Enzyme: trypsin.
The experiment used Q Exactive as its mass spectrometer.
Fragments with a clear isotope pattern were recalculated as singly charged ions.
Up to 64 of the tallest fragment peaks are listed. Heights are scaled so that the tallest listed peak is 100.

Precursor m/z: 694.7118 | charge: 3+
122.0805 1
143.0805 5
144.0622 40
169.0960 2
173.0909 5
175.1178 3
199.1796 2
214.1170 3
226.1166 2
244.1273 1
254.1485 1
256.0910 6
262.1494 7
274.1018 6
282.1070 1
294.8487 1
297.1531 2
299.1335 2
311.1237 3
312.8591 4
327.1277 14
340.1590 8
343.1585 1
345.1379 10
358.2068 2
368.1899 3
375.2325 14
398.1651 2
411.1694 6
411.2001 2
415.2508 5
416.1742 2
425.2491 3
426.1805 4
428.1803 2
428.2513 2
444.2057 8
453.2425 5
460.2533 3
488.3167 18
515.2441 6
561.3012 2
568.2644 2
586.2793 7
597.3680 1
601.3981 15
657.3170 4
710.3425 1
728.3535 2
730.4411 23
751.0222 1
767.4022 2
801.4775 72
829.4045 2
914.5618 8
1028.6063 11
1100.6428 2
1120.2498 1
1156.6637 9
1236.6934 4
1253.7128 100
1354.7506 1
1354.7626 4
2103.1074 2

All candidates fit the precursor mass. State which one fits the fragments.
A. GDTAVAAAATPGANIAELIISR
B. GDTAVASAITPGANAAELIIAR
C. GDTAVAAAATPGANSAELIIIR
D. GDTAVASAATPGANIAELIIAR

Answer: A
For the b and y ions, the match counts are 20 for A, 5 for B, 14 for C and 5 for D.

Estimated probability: 99%
Marked peaks: 1253.71 (y(12)); 801.48 (y(7)); 730.44 (y(6)); 488.32 (y(4)); 601.40 (y(5)); 375.23 (y(3)); 327.13 (b(4)-H2O); 1028.61 (y(9)); 345.14 (b(4)); 1156.66 (y(11)); 914.56 (y(8)); 340.16 (int. PGAN); 444.21 (b(5)); 586.28 (b(7)); 262.15 (y(2)); 256.09 (b(3)-H2O); 515.24 (b(6)); 274.10 (b(3)); 143.08 (int. AA); 173.09 (int. TA); 453.24 (int. PGANI); 1354.76 (y(13)); 657.32 (b(8)); 1236.69 (y(12)-NH3); 175.12 (y(1)); 214.12 (int. AAA); 568.26 (b(7)-H2O); 829.40 (b(10)); 728.35 (b(9)); 226.12 (int. PGA); 358.21 (y(3)-NH3); 710.34 (b(9)-H2O); 244.13 (int. AAT)